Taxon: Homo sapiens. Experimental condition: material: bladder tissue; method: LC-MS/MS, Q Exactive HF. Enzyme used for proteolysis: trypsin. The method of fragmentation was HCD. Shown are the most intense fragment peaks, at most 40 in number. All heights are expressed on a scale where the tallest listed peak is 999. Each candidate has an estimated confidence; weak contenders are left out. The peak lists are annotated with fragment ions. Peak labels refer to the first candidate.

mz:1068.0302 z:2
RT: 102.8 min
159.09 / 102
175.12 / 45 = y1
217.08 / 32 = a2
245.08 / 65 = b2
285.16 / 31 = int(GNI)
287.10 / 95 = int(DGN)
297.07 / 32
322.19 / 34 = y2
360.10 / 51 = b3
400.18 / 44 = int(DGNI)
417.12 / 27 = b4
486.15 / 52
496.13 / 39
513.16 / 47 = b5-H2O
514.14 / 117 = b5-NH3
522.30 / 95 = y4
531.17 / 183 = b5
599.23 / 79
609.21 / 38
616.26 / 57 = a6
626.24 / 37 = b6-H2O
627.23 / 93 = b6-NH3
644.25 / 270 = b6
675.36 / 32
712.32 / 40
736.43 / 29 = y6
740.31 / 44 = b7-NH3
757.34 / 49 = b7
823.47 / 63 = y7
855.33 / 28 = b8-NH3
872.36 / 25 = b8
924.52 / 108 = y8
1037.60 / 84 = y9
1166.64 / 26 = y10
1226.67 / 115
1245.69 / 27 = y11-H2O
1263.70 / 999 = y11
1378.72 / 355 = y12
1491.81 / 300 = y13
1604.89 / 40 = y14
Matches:
- DEDGNILDPELTSTISLFR [very strong]
Modifications: none
Calculated mass: 2134.0430 Da
Taxon: Homo sapiens
Order taken from the database: D1-E2, T14-I15, S16-L17